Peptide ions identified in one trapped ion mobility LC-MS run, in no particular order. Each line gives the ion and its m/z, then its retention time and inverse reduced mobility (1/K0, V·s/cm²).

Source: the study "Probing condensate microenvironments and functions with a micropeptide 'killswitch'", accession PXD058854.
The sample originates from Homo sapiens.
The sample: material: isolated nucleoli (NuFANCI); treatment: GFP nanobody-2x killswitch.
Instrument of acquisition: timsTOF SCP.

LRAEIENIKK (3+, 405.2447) RT 16.6 min; 1/K0 = 0.713
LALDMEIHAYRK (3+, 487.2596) RT 31.0 min; 1/K0 = 0.773
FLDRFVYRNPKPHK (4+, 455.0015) RT 23.0 min; 1/K0 = 0.769
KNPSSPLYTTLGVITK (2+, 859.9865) RT 41.1 min; 1/K0 = 1.087
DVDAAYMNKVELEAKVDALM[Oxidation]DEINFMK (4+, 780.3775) RT 61.2 min; 1/K0 = 0.993
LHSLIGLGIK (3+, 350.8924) RT 35.9 min; 1/K0 = 0.687
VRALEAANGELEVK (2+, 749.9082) RT 26.2 min; 1/K0 = 1.038
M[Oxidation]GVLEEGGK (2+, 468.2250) RT 14.6 min; 1/K0 = 0.766
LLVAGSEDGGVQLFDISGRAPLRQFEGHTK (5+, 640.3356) RT 45.7 min; 1/K0 = 0.885
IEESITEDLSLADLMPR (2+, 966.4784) RT 56.7 min; 1/K0 = 1.143
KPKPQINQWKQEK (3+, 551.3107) RT 12.5 min; 1/K0 = 0.841
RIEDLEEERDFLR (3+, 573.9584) RT 31.9 min; 1/K0 = 0.846
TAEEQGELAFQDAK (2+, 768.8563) RT 25.5 min; 1/K0 = 0.997
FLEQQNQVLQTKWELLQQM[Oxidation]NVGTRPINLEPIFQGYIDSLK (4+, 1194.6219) RT 62.1 min; 1/K0 = 1.061
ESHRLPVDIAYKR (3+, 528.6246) RT 22.9 min; 1/K0 = 0.808
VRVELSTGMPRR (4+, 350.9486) RT 22.0 min; 1/K0 = 0.695
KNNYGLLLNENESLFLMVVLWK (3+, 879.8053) RT 63.3 min; 1/K0 = 1.099
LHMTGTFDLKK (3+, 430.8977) RT 25.2 min; 1/K0 = 0.750
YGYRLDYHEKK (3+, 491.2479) RT 16.0 min; 1/K0 = 0.756
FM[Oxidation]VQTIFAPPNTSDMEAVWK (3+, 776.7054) RT 55.3 min; 1/K0 = 0.915
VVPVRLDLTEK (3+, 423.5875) RT 32.6 min; 1/K0 = 0.753
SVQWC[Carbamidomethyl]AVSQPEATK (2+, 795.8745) RT 27.6 min; 1/K0 = 1.006
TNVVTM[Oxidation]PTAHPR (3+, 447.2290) RT 14.0 min; 1/K0 = 0.727
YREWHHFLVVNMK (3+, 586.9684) RT 32.2 min; 1/K0 = 0.878
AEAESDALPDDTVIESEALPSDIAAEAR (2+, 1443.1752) RT 47.3 min; 1/K0 = 1.404
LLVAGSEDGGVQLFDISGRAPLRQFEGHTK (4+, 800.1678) RT 45.7 min; 1/K0 = 0.991
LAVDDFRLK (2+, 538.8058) RT 33.8 min; 1/K0 = 0.885
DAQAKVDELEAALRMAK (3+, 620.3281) RT 41.7 min; 1/K0 = 0.891
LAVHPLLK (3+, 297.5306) RT 26.3 min; 1/K0 = 0.688
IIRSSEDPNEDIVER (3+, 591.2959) RT 20.7 min; 1/K0 = 0.784
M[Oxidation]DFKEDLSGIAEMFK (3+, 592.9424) RT 52.4 min; 1/K0 = 0.864
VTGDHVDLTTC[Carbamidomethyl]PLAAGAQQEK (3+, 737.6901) RT 30.1 min; 1/K0 = 0.888
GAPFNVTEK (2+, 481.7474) RT 22.7 min; 1/K0 = 0.786
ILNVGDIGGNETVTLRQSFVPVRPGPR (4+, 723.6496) RT 43.9 min; 1/K0 = 0.937
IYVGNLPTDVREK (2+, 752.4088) RT 29.7 min; 1/K0 = 1.056
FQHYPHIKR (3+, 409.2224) RT 12.8 min; 1/K0 = 0.747
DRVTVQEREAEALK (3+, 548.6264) RT 18.7 min; 1/K0 = 0.826
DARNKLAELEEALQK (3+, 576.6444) RT 39.7 min; 1/K0 = 0.785
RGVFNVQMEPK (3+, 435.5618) RT 27.6 min; 1/K0 = 0.738
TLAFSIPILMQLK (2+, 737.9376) RT 62.3 min; 1/K0 = 1.022
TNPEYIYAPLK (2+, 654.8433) RT 34.5 min; 1/K0 = 0.940
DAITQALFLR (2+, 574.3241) RT 47.7 min; 1/K0 = 0.875
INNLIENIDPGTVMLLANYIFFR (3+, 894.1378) RT 64.9 min; 1/K0 = 1.130